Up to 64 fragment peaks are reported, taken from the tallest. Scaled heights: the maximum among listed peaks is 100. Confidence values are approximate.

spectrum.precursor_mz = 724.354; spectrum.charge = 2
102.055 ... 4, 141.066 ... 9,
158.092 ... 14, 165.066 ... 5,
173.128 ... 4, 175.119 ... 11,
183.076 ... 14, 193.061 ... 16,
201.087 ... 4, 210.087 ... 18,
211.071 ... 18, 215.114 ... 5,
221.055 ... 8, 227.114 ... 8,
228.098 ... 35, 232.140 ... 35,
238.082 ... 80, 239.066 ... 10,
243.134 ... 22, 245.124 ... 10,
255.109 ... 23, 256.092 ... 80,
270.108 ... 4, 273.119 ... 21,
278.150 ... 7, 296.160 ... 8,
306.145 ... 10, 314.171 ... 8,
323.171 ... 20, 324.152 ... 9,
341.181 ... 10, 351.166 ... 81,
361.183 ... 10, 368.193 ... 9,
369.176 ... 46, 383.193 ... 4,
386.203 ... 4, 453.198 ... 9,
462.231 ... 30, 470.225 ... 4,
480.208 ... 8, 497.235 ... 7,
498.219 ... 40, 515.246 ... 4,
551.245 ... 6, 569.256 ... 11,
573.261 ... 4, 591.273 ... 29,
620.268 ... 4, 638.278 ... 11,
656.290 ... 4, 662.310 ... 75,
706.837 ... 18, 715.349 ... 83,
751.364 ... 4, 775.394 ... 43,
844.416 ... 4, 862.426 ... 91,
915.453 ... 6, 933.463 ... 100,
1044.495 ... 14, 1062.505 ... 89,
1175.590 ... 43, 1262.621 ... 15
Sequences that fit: {"[+57.0215]-QSLEASLAETEGR": "very low"}
Interpreted peaks: 102.055 is imm. E, 158.092 is a1, 175.119 is y1, 183.076 is int. EA-H2O, 201.087 is int. EA, 215.114 is y2-NH3, 232.140 is y2, 243.134 is int. LE, 245.124 is a2, 255.109 is b2-H2O, 256.092 is b2-NH3, 273.119 is b2, 296.160 is int. LEA-H2O, 314.171 is int. LEA, 361.183 is y3, 368.193 is b3-H2O, 369.176 is b3-NH3, 386.203 is b3, 462.231 is y4, 497.235 is b4-H2O, 498.219 is b4-NH3, 515.246 is b4, 569.256 is b5-NH3, 573.261 is y5-H2O, 591.273 is y5, 656.290 is b6-NH3, 662.310 is y6, 715.349 is prec-H2O^2, 775.394 is y7, 844.416 is y8-H2O, 862.426 is y8, 915.453 is y9-H2O, 933.463 is y9, 1044.495 is y10-H2O, 1062.505 is y10, 1175.590 is y11, 1262.621 is y12

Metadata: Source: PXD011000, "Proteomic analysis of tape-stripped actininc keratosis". The sample material stems from Homo sapiens. Sample conditions: material: skin stratum corneum (tape strip); clinical group: actinic keratosis lesion. Proteins were digested with trypsin. These are HCD spectra acquired on Q Exactive.